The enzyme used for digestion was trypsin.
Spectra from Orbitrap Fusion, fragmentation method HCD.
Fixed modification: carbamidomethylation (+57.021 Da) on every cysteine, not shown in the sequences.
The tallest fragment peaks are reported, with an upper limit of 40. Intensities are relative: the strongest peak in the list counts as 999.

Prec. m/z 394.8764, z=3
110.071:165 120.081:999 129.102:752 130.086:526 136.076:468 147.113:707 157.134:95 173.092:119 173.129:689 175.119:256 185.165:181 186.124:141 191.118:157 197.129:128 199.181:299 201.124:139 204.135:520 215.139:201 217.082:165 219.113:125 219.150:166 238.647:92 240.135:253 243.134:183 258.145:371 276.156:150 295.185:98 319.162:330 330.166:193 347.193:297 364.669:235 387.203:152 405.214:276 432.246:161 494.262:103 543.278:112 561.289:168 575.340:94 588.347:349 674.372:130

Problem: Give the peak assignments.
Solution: 147.113: y1 +K | 276.156: y2 +E | 347.193: y3 +A | 494.262: y4 +F | 258.145: b2 +KE | 405.214: b3 +F | 129.102: y1-H2O | 130.086: y1-NH3 | 330.166: y3-NH3 | 240.135: b2-H2O | 387.203: b3-H2O | 120.081: immonium F

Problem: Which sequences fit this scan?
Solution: KEFVNAFAEK [confident, 99%]